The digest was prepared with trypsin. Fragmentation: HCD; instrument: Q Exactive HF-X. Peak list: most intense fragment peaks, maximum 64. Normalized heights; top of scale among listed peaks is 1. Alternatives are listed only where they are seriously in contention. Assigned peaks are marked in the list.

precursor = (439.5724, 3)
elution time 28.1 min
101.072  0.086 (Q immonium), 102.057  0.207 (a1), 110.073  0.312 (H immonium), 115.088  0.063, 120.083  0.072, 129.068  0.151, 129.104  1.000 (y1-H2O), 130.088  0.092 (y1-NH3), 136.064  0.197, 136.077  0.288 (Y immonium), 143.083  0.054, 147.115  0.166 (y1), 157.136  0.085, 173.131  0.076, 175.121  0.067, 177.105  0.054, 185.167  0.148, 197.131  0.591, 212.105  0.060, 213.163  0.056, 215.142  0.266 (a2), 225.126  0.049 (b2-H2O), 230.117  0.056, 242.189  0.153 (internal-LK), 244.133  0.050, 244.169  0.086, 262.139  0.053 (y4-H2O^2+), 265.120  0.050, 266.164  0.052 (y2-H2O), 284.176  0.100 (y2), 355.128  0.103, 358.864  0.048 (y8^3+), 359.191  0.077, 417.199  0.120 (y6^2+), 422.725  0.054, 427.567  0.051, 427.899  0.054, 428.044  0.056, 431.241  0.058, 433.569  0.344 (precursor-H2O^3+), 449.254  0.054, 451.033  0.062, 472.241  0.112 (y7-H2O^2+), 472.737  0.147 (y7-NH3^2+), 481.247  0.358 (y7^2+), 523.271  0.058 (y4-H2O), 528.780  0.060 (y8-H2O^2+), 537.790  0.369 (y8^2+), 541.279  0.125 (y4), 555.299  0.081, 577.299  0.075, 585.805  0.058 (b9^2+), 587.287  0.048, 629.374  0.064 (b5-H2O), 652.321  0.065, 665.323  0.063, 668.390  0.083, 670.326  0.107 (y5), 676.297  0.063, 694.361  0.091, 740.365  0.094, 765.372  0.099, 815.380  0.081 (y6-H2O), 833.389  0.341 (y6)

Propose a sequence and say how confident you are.
1. EILKYEEQHK, almost certain